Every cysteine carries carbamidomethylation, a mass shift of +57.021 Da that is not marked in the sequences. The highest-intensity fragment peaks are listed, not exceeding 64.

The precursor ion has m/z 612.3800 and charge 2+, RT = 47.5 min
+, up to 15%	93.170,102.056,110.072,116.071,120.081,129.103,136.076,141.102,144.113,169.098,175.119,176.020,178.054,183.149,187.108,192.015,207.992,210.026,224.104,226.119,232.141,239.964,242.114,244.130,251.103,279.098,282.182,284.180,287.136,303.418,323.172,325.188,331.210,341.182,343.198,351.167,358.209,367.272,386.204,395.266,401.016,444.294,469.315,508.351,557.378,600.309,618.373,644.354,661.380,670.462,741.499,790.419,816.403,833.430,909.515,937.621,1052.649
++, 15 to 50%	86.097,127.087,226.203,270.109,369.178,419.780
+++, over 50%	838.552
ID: K[Carbamyl]DVPALLIVGR
Probability correct: 85%
Alternatives: [Carbamyl]-KDVPALLIVGR, 5%
The doubt is over which residue is modified.
Explained intensity: 68%; Cleavages seen: 10 of 10; From protein: Putative Universal stress protein UspA (Modular protein) (NITINOP_1332, A0A0S4KPF7); Protein's organism: Candidatus Nitrospira; Order taken from the database: none
Interpreted peaks (best match):
imm(L/I) 86.097
int(PA-CO) 141.102
a1 144.113
int(PA) 169.098
y1 175.119
y2 232.141
b2-NH3 270.109
int(PAL) 282.182
b2 287.136
b6-H2O(2+) 325.188
y3 331.210
a3 358.209
b3-NH3 369.178
b3 386.204
int(PALL) 395.266
y8(2+) 419.780
y4 444.294
y9(2+) 469.315
int(PALLI) 508.351
y5 557.378
y6 670.462
y7 741.499
y8 838.552
y9 937.621
y10 1052.649

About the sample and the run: The specimen is from Candidatus Nitrospira inopinata. Enzyme: trypsin. MS instrument: Q Exactive HF | fragmentation: HCD.